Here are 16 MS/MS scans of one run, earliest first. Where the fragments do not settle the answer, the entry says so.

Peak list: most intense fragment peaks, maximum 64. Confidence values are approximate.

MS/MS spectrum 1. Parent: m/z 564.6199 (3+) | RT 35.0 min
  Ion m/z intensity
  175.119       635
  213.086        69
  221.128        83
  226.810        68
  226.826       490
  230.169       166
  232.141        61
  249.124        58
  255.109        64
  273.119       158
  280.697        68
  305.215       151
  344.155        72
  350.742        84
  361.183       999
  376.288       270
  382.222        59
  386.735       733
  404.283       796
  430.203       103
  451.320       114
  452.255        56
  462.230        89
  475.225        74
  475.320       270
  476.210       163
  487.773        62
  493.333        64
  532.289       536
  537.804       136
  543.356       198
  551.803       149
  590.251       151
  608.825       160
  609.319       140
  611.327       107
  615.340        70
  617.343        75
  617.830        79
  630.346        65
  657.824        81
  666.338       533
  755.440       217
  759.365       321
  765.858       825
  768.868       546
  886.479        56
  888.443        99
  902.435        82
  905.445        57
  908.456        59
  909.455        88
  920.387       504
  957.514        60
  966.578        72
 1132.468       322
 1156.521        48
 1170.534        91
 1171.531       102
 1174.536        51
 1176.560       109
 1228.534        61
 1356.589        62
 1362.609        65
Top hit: (tmtpro)-VRPDMAQNN(deam)ADR, secure
Intensity explained: 56%; Bonds covered: 9 of 11; Precursor neutral mass: 1690.838 Da
Peak assignments:
- 175.12: y1
- 213.09: int. PD
- 273.12: y2-17
- 280.70: b2^2
- 305.22: whole tag
- 344.16: y3-17
- 361.18: y3
- 376.29: a1
- 386.74: b4^2
- 404.28: b1
- 452.26: b5^2
- 476.21: y4
- 487.77: b6^2
- 543.36: b2-17
- 551.80: b7^2
- 590.25: y5
- 608.83: b8^2
- 657.82: b9-17^2
- 666.34: b9^2
- 755.44: b4-17
- 759.37: b11^2
- 886.48: b5-17
- 920.39: y8
- 957.51: b6-17
- 1132.47: y10

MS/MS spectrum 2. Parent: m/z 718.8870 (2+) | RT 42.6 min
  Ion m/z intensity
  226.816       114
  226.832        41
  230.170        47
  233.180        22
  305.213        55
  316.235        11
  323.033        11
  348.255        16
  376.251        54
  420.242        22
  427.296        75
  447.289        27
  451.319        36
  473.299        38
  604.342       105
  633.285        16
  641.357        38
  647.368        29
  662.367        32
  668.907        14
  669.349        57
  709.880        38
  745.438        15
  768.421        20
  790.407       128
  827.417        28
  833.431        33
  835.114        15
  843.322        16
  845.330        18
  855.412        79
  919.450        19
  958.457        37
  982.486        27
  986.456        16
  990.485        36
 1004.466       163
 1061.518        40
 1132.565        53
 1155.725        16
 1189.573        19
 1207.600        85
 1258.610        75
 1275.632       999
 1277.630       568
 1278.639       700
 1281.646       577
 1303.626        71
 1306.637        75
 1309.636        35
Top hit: (tmtpro)-AAAEGEMK(tmtpro) plus a sodium ion in place of a proton (+21.982 Da), site not determined, uncertain
Precursor neutral mass: 1435.759 Da
Peak assignments:
- 305.21: whole tag
- 348.26: a1
- 376.25: b1
- 447.29: b2
- 451.32: y1
- 647.37: b4
- 709.88: precursor-18^2
- 790.41: y4
- 827.42: a6
- 855.41: b6
- 919.45: y5
- 958.46: a7
- 986.46: b7
- 990.49: y6
- 1061.52: y7

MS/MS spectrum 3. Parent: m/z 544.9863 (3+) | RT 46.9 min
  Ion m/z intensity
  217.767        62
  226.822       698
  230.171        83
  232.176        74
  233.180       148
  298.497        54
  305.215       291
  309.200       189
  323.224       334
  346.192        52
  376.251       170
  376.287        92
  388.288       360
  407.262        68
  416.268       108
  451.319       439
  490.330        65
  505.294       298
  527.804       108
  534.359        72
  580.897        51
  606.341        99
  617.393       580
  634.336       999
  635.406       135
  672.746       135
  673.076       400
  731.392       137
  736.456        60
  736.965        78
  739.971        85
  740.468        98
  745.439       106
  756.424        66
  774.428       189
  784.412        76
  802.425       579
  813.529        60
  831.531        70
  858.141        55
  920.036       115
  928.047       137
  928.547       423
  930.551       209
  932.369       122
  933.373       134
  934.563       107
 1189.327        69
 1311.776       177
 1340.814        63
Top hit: (tmtpro)-AEEPAPVTT(-h2o)K(tmtpro), favoured or (tmtpro)-AEEPAPVT(-h2o)TK(tmtpro), outside chance
Species: Bdellovibrio bacteriovorus; Precursor neutral mass: 1631.937 Da
Peak assignments under the best match:
- 305.22: whole tag
- 309.20: y3-18^2
- 376.25: b1
- 407.26: y5-18^2
- 416.27: y5^2
- 451.32: y1
- 505.29: b2
- 534.36: y2
- 606.34: a3
- 617.39: y3-18
- 634.34: b3
- 635.41: y3
- 731.39: b4
- 774.43: a5
- 784.41: b5-18
- 802.43: b5
- 813.53: y5-18
- 831.53: y5

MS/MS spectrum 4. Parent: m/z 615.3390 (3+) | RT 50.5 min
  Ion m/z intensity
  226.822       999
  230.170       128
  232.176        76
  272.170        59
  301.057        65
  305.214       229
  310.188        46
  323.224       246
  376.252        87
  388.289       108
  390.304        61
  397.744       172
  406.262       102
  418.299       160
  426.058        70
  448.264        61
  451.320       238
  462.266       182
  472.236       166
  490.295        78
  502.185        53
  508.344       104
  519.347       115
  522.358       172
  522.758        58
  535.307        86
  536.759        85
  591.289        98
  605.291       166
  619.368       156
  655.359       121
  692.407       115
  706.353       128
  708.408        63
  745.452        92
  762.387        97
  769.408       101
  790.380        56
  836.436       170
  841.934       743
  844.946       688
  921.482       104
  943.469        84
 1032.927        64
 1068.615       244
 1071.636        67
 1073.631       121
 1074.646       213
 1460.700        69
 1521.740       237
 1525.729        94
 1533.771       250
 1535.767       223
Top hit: not identified
Precursor neutral mass: 1842.995 Da

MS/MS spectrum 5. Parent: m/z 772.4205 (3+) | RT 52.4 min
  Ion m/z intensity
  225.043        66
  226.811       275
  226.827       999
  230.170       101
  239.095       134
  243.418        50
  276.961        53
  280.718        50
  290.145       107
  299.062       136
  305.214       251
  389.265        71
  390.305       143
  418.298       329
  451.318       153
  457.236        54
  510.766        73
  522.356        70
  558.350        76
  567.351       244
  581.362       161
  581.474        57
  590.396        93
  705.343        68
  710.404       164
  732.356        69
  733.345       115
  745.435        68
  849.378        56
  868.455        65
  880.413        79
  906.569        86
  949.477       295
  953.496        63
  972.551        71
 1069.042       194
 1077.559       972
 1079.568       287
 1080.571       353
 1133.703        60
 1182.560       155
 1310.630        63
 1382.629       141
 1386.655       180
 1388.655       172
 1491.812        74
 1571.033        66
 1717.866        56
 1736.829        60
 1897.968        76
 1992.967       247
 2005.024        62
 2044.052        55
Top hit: (tmtpro)-IYENENDQVEAVK(tmtpro)R, secure
Intensity explained: 30%; Bonds covered: 9 of 13; Precursor neutral mass: 2314.240 Da
Peak assignments:
- 305.21: whole tag
- 389.27: y4^2
- 390.31: a1
- 418.30: b1
- 558.35: y7-18^2
- 567.35: y7^2
- 581.36: b2
- 590.40: y2-17
- 710.40: b3
- 906.57: y5
- 949.48: y13^2
- 953.50: b5
- 1133.70: y7
- 1182.56: b7
- 1310.63: b8
- 1491.81: y10
- 1717.87: y12-17
- 1897.97: y13

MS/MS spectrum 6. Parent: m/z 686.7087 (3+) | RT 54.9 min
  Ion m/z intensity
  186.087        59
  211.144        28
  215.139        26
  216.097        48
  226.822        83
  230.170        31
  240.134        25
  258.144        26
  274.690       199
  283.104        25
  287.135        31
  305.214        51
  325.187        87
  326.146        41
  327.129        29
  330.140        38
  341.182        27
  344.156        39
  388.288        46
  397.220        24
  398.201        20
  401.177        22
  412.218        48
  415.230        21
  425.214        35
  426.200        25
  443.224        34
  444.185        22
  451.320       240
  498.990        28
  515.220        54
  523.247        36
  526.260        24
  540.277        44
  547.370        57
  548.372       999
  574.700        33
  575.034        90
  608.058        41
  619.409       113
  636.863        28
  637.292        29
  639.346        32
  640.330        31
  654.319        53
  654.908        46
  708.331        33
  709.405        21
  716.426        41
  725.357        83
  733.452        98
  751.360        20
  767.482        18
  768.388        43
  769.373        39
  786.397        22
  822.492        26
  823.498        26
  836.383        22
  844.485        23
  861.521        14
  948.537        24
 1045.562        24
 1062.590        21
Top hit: ANTGVTLEPINSQNAPK(tmtpro), secure
Intensity explained: 75%; Bonds covered: 11 of 16; Precursor neutral mass: 2057.104 Da
Peak assignments:
- 186.09: b2
- 211.14: int. PI
- 215.14: int. TL
- 216.10: int. NT
- 240.13: int. TGV-18
- 258.14: int. TGV
- 274.69: y2^2
- 287.14: b3
- 305.21: whole tag
- 325.19: int. PIN
- 326.15: b4-18
- 327.13: b4-17
- 330.14: int. NSQ
- 344.16: b4
- 401.18: int. SQNA
- 412.22: int. PINS
- 415.23: a5
- 425.21: b5-18
- 426.20: b5-17
- 443.22: b5
- 444.19: int. NSQN
- 451.32: y1
- 526.26: b6-18
- 540.28: int. PINSQ
- 548.37: y2
- 619.41: y3
- 636.86: y9^2
- 639.35: b7-18
- 640.33: b7-17
- 654.32: int. PINSQN
- 716.43: y4-17
- 733.45: y4
- 768.39: b8-18
- 769.37: b8-17
- 786.40: b8
- 844.49: y5-17
- 948.54: y6
- 1045.56: y7-17
- 1062.59: y7

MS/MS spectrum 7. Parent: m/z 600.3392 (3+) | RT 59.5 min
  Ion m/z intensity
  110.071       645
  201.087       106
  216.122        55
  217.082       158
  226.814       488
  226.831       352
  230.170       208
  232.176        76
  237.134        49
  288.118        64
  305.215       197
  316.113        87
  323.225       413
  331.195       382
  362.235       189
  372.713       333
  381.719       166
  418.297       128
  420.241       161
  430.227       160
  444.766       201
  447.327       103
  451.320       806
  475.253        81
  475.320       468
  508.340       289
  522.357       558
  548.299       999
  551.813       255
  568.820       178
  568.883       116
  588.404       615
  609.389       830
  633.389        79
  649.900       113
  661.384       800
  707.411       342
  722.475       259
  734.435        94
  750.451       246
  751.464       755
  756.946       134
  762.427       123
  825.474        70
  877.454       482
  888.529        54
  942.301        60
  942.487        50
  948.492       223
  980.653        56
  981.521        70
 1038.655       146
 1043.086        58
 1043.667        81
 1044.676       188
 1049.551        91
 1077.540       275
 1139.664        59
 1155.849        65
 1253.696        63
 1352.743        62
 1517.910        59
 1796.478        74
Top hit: (tmtpro)-DAGLTDAELSAK(tmtpro), secure
Intensity explained: 40%; Bonds covered: 10 of 11; Species: Bdellovibrio bacteriovorus; Precursor neutral mass: 1797.996 Da
Peak assignments:
- 288.12: int. TDA
- 305.22: whole tag
- 316.11: int. DAE
- 420.24: b1
- 451.32: y1
- 522.36: y2
- 548.30: b3
- 609.39: y3
- 633.39: a4
- 661.38: b4
- 722.48: y4
- 734.44: a5
- 762.43: b5
- 877.45: b6
- 948.49: b7
- 1077.54: b8

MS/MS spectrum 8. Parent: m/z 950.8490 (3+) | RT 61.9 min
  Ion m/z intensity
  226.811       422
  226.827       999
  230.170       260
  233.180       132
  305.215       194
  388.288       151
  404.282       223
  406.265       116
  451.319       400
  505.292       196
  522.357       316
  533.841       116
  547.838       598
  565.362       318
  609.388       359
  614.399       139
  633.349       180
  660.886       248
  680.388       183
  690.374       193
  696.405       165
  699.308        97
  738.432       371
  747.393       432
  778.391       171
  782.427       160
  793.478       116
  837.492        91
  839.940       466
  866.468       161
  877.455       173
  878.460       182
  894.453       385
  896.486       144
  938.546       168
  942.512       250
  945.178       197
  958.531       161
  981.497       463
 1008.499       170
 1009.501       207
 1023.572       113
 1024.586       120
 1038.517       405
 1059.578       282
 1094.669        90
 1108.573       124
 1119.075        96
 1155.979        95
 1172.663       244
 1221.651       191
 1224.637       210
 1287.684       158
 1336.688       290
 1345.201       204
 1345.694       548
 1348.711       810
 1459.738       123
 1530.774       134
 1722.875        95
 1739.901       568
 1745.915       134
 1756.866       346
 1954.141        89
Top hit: (tmtpro)-VK(tmtpro)EEPEAGDDITSQEVVLGAR, probable
Intensity explained: 26%; Bonds covered: 9 of 20; Species: Bdellovibrio bacteriovorus; Precursor neutral mass: 2849.525 Da
Peak assignments:
- 305.22: whole tag
- 404.28: b1
- 547.84: b4^2
- 614.40: y6
- 660.89: b6^2
- 696.41: b7^2
- 782.43: b9^2
- 839.94: b10^2
- 896.49: b11^2
- 945.18: precursor-17^3
- 958.53: y9
- 1059.58: y10
- 1094.67: b4
- 1119.08: b15^2
- 1172.66: y11
- 1287.68: y12
- 1459.74: y14
- 1530.77: y15
- 1756.87: y17

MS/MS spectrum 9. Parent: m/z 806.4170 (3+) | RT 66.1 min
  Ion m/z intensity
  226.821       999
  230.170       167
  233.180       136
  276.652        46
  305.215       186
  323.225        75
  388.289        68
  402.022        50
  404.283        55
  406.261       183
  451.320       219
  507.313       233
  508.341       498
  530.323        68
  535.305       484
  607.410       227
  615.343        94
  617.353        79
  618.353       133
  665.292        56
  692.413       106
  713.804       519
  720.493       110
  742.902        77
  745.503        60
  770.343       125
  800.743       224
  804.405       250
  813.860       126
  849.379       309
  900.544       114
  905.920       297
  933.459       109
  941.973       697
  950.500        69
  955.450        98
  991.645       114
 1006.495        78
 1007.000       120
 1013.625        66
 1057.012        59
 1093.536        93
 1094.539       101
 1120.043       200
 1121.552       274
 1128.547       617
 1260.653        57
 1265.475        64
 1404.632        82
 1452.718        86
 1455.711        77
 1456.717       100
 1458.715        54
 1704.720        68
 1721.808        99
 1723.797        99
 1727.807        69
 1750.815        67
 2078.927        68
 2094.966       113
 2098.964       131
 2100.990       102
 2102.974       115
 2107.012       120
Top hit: not identified
Precursor neutral mass: 2416.229 Da

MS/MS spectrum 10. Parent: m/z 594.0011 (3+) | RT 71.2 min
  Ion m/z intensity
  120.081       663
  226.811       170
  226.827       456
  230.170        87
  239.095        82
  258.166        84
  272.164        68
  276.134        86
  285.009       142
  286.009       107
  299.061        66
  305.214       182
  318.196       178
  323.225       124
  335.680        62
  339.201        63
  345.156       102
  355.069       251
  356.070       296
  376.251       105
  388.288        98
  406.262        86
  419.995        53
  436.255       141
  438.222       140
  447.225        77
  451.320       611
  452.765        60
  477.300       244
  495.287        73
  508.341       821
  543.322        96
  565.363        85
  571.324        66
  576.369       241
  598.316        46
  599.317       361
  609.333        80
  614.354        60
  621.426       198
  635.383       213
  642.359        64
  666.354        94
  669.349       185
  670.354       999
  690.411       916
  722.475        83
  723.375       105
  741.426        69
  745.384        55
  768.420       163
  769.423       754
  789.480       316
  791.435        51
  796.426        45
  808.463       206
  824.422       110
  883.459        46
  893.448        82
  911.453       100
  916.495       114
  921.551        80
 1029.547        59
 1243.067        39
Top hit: (tmtpro)-W(kyn)NGGTSFTLGK(tmtpro), probable
Intensity explained: 28%; Bonds covered: 10 of 10; Species: Bdellovibrio bacteriovorus; Precursor neutral mass: 1778.981 Da
Peak assignments:
- 120.08: immonium F
- 305.21: whole tag
- 451.32: y1
- 495.29: b1
- 508.34: y2
- 609.33: b2
- 621.43: y3
- 666.35: b3
- 722.48: y4
- 723.38: b4
- 796.43: a5
- 824.42: b5
- 883.46: a6
- 893.45: b6-18
- 911.45: b6

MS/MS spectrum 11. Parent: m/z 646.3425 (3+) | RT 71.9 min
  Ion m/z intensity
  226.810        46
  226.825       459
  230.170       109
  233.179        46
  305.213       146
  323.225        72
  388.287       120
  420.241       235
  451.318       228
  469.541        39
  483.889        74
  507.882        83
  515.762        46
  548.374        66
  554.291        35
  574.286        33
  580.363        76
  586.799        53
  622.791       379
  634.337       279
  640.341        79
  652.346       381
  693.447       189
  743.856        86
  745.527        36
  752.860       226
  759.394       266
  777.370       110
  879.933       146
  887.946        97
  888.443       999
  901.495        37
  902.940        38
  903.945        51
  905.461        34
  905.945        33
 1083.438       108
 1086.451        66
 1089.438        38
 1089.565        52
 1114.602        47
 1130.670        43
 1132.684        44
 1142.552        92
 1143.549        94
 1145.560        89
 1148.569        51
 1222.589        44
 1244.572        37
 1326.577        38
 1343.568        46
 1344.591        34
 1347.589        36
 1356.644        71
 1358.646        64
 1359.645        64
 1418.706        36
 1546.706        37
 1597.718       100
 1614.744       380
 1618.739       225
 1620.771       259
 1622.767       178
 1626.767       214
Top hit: (tmtpro)-DVDTLGMADIEK(tmtpro) + a sodium ion in place of a proton (+21.982 Da) (site open), probable
Precursor neutral mass: 1936.006 Da
Peak assignments:
- 305.21: whole tag
- 420.24: b1
- 451.32: y1
- 580.36: y2
- 634.34: b3
- 640.34: precursor-18^3
- 652.35: y9^2
- 693.45: y3
- 759.39: y11^2
- 901.50: y5
- 1089.57: y7
- 1244.57: b9
- 1418.71: y10

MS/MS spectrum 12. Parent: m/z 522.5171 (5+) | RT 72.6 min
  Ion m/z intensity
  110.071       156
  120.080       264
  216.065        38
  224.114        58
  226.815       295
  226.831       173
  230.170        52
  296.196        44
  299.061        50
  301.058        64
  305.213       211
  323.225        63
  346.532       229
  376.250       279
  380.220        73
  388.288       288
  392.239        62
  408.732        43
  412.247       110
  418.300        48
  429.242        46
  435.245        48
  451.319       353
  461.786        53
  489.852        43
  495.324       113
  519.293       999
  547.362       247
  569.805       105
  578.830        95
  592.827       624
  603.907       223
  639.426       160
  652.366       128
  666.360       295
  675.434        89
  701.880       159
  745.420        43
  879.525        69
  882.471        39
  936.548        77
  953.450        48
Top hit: (tmtpro)-RPQHVDFFALD(-h2o)LK(tmtpro)K(tmtpro), favoured
Precursor neutral mass: 2607.549 Da
Peak assignments:
- 110.07: immonium H
- 120.08: immonium F
- 305.21: whole tag
- 346.53: b6^3
- 412.25: b4^2
- 451.32: y1
- 519.29: b6^2
- 547.36: y4^2
- 592.83: b7^2
- 603.91: y5^2
- 639.43: y6^2
- 666.36: b8^2
- 701.88: b9^2

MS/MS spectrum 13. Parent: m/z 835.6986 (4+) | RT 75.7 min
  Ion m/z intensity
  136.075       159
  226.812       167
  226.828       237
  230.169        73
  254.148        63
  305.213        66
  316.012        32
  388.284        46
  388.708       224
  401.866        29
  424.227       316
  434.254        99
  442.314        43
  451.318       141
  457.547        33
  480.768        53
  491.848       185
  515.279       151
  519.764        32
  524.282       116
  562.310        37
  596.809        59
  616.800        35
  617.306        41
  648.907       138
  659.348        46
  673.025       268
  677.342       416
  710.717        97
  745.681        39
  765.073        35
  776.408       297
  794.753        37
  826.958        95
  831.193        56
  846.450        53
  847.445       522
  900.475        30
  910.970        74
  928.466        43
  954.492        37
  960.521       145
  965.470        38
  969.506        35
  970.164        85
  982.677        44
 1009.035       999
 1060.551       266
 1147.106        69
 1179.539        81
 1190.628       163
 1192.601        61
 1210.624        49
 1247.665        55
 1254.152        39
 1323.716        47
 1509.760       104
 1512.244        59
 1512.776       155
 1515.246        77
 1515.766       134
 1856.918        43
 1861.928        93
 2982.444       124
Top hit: (tmtpro)-EGADVAISYLPVEEEDAQDVK(tmtpro)K(tmtpro), carrying a sodium ion in place of a proton (+21.982 Da) at an undetermined site, probable
Precursor neutral mass: 3338.765 Da
Peak assignments:
- 136.08: immonium Y
- 305.21: whole tag
- 434.25: b1
- 442.31: y2^2
- 451.32: y1
- 491.85: y3^2
- 562.31: b3
- 648.91: y6^2
- 673.03: y12^3
- 677.34: b4
- 710.72: y13^3
- 765.07: y14^3
- 776.41: b5
- 831.19: precursor-18^4
- 846.45: y9^2
- 847.45: b6
- 910.97: y10^2
- 960.52: b7
- 969.51: y21^3
- 982.68: y3
- 1009.04: y12^2
- 1147.11: y14^2
- 1190.63: y15^2
- 1192.60: b9-18
- 1210.62: b9
- 1323.72: b10

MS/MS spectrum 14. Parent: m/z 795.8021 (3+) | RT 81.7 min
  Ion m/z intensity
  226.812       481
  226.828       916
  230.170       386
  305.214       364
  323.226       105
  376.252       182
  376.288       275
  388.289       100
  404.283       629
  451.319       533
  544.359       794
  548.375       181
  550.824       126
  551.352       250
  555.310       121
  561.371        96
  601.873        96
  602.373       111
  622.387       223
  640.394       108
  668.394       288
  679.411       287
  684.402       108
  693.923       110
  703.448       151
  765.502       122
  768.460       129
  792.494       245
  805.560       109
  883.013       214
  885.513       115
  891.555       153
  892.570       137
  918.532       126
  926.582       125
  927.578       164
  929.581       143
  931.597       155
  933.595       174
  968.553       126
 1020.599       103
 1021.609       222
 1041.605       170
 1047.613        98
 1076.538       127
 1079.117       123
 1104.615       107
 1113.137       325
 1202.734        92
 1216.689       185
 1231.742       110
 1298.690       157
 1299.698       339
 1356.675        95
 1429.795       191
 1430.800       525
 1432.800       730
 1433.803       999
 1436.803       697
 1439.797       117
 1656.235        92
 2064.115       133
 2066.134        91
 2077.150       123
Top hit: (tmtpro)-VFAGIVEYN(deam)GFK(tmtpro)K(tmtpro), probable
Intensity explained: 28%; Bonds covered: 10 of 12; Species: Bdellovibrio bacteriovorus; Precursor neutral mass: 2384.384 Da
Peak assignments:
- 305.21: whole tag
- 376.29: a1
- 404.28: b1
- 451.32: y1
- 544.36: y4^2
- 551.35: b2
- 601.87: y5^2
- 602.37: y5^2+i
- 622.39: b3
- 679.41: b4
- 792.49: b5
- 891.56: b6
- 1020.60: b7
- 1202.73: y5
- 1298.69: b9

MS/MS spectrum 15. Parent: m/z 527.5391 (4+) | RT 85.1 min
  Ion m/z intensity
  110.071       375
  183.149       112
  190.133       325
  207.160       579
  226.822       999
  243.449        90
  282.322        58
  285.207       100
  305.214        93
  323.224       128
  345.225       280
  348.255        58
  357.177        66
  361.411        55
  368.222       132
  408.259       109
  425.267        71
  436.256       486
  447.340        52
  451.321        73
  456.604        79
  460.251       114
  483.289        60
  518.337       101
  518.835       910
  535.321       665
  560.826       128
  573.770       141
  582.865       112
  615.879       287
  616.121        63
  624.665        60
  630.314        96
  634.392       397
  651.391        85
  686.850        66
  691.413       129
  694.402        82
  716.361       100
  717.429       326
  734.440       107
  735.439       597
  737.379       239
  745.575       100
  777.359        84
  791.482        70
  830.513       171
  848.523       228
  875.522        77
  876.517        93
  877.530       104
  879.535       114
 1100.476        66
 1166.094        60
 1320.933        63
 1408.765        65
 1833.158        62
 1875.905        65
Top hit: no peptide assigned
Precursor neutral mass: 2106.127 Da

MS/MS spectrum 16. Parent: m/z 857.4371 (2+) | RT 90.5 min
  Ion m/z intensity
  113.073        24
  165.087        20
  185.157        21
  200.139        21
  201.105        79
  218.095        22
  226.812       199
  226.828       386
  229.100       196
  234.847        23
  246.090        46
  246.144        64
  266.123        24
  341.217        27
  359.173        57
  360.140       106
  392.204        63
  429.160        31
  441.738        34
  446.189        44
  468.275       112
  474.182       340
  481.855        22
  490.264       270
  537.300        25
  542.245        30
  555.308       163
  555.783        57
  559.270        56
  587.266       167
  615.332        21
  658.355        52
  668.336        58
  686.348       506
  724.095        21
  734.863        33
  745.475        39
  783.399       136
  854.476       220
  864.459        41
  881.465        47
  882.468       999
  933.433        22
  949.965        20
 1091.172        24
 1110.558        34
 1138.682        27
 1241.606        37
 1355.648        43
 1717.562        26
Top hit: (tmtpro)-YSMPVPMMNIIN, secure
Intensity explained: 69%; Bonds covered: 9 of 11; Precursor neutral mass: 1712.860 Da
Peak assignments:
- 201.11: int. MP-28
- 218.10: int. MN-28
- 229.10: int. MP
- 246.09: int. MN
- 246.14: y2
- 341.22: y3-18
- 359.17: int. MNI
- 360.14: int. PMM
- 468.28: b1
- 474.18: int. PMMN
- 537.30: b2-18
- 555.31: b2
- 587.27: int. PMMNI
- 658.36: a3
- 668.34: b3-18
- 686.35: b3
- 783.40: b4
- 854.48: a5
- 864.46: b5-18
- 882.47: b5
- 1110.56: b7
- 1241.61: b8
- 1355.65: b9

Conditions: enzyme=trypsin. Instrument = Orbitrap Fusion Lumos.